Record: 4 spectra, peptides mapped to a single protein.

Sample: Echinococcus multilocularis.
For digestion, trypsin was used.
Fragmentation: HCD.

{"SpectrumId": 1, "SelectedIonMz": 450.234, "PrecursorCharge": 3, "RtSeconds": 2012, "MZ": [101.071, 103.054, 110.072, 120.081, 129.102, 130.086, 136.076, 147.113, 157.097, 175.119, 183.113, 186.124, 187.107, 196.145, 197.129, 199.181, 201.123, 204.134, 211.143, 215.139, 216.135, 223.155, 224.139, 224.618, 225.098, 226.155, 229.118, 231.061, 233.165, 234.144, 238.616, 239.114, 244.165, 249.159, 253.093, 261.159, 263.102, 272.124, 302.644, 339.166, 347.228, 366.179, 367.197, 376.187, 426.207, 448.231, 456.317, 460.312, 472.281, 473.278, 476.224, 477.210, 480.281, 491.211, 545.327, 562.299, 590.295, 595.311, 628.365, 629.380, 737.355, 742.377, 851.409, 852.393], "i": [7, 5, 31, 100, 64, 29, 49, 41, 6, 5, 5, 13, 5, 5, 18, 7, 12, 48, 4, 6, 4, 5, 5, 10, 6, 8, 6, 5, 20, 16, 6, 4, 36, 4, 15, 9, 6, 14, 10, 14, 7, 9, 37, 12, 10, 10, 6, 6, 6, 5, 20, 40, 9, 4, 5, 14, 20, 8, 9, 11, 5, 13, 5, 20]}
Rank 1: QLDHIFDIYGK 99%
Explained peaks: 101.071 a1 | 110.072 imm. H | 120.081 imm. F | 129.102 y1-H2O | 130.086 y1-NH3 | 136.076 imm. Y | 147.113 y1 | 186.124 y2-H2O | 187.107 y2-NH3 | 201.123 int(LD-CO) | 204.134 y2 | 224.139 b2-H2O | 225.098 int(DH-CO) | 229.118 int(LD) | 233.165 int(IF-CO) | 238.616 b4-H2O(2+) | 253.093 int(DH) | 261.159 int(IF) | 263.102 int(FD) | 339.166 b3-H2O | 366.179 int(LDH) | 367.197 y3 | 376.187 int(IFD) | 426.207 b7-H2O(2+) | 476.224 b4-H2O | 477.210 b4-NH3 | 480.281 y4 | 590.295 b5-NH3 | 595.311 y5 | 737.355 b6-NH3 | 742.377 y6 | 851.409 b7-H2O | 852.393 b7-NH3

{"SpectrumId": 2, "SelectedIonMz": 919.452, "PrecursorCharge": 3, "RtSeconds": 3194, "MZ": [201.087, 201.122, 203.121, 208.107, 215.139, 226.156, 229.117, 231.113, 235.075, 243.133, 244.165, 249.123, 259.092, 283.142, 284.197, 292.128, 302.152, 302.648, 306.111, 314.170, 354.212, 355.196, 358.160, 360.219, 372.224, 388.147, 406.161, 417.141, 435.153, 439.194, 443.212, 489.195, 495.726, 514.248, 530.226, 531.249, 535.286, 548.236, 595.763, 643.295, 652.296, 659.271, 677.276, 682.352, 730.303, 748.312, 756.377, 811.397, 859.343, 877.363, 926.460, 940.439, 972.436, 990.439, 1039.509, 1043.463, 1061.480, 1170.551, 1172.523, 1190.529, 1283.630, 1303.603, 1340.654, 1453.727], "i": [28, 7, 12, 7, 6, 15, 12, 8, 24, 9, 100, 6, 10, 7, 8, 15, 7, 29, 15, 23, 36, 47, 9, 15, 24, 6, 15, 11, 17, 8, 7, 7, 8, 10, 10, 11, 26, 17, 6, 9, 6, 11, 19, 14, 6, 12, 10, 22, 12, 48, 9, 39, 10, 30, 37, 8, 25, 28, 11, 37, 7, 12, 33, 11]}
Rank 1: SM[Oxidation]AELEAELAELIGLMVEEFYQPK 99%
Explained peaks: 201.087 int(AE) | 201.122 int(VE-CO) | 203.121 int(MV-CO) | 215.139 int(EL-CO) | 226.156 y2-H2O | 229.117 int(VE) | 231.113 int(MV) | 235.075 b2 | 243.133 int(EL) | 244.165 y2 | 259.092 int(EE) | 284.197 int(LIG) | 292.128 int(YQ) | 302.152 int(GLM) | 306.111 b3 | 314.170 int(AEL) | 354.212 y3-H2O | 355.196 y3-NH3 | 358.160 int(VEE) | 372.224 y3 | 388.147 int(EEF-H2O) | 406.161 int(EEF) | 417.141 b4-H2O | 435.153 b4 | 439.194 int(FYQ) | 443.212 int(AELE) | 530.226 b5-H2O | 535.286 y4 | 548.236 b5 | 659.271 b6-H2O | 677.276 b6 | 682.352 y5 | 730.303 b7-H2O | 748.312 b7 | 811.397 y6 | 859.343 b8-H2O | 877.363 b8 | 940.439 y7 | 972.436 b9-H2O | 990.439 b9 | 1039.509 y8 | 1043.463 b10-H2O | 1061.480 b10 | 1170.551 y9 | 1172.523 b11-H2O | 1190.529 b11 | 1283.630 y10 | 1303.603 b12 | 1340.654 y11 | 1453.727 y12

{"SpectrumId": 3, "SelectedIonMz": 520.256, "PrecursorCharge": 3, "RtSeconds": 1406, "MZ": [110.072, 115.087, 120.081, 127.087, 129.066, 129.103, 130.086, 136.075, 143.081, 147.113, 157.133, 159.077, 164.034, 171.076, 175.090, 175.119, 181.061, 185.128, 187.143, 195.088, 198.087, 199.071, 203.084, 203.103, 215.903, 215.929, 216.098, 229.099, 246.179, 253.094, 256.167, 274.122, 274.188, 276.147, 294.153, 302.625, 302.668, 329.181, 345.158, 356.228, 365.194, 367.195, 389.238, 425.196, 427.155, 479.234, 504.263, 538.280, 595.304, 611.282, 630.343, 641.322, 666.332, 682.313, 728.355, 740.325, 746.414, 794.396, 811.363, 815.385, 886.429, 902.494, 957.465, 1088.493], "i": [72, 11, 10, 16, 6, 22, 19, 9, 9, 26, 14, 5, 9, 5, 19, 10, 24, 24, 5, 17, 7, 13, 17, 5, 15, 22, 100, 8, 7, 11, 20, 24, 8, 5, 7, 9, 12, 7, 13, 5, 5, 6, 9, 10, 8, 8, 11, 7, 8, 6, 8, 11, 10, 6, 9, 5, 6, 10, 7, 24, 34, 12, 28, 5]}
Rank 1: SQIAAMAASSHDLEK 99%
Explained peaks: 110.072 imm. H | 115.087 int(AA-CO) | 129.103 y1-H2O | 130.086 y1-NH3 | 143.081 int(AA) | 147.113 y1 | 157.133 int(IA-CO) | 159.077 int(AS) | 175.090 int(AM-CO) | 185.128 int(IA) | 198.087 b2-H2O | 199.071 b2-NH3 | 203.084 int(AM) | 216.098 b2 | 253.094 int(HD) | 256.167 int(IAA) | 274.122 int(AAM) | 329.181 b3 | 345.158 int(AAMA) | 389.238 y3 | 427.155 int(SSHD) | 479.234 y9(2+) | 504.263 y4 | 641.322 y5 | 728.355 y6 | 815.385 y7 | 886.429 y8 | 957.465 y9 | 1088.493 y10

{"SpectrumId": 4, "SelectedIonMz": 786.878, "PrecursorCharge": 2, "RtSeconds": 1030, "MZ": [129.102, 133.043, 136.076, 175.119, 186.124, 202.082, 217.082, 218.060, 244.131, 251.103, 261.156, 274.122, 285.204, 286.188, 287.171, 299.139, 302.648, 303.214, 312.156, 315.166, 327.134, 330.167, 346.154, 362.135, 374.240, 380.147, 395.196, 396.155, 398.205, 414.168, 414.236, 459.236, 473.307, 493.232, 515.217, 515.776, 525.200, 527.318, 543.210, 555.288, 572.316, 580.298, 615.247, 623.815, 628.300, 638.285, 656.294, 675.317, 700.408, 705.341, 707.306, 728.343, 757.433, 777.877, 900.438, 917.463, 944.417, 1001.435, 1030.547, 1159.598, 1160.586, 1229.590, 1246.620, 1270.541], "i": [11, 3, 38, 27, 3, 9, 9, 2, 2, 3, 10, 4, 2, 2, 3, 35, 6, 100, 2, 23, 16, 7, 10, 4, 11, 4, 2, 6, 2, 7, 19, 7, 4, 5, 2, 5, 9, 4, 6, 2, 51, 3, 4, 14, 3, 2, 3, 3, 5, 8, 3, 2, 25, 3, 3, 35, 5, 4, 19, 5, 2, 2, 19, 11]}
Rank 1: YYSELC[Carbamidomethyl]GKPGDKR 99%
Explained peaks: 133.043 imm. C(cam) | 136.076 imm. Y | 175.119 y1 | 186.124 int(GK) | 217.082 int(SE) | 218.060 int(C[Carbamidomethyl]G) | 244.131 int(DK) | 251.103 int(YS) | 274.122 int(LC[Carbamidomethyl]) | 285.204 y2-H2O | 286.188 y2-NH3 | 299.139 a2 | 303.214 y2 | 312.156 int(SEL-H2O) | 327.134 b2 | 330.167 int(SEL) | 346.154 int(C[Carbamidomethyl]GK) | 362.135 int(YSE-H2O) | 380.147 int(YSE) | 396.155 b3-H2O | 398.205 int(KPGD) | 414.168 b3 | 459.236 y8(2+) | 493.232 int(YSEL) | 515.217 a4 | 515.776 y9(2+) | 525.200 b4-H2O | 543.210 b4 | 555.288 y5-NH3 | 572.316 y5 | 580.298 y10(2+) | 623.815 y11(2+) | 628.300 a5 | 638.285 b5-H2O | 656.294 b5 | 700.408 y6 | 705.341 y12(2+) | 757.433 y7 | 777.877 p-H2O(2+) | 900.438 y8-NH3 | 917.463 y8 | 1001.435 b8 | 1030.547 y9 | 1159.598 y10 | 1229.590 y11-NH3 | 1246.620 y11 | 1270.541 b11

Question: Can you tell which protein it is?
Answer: Phosphoglucomutase 2 (EmuJ_001087500, A0A068YF10).

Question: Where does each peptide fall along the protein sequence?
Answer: SQIAAMAASSHDLEK (23-37), QLDHIFDIYGK (449-459), YYSELCGKPGDKR (553-565), SMAELEAELAELIGLMVEEFYQPK (566-589).

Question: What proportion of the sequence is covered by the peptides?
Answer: 63 of its 598 residues (11%).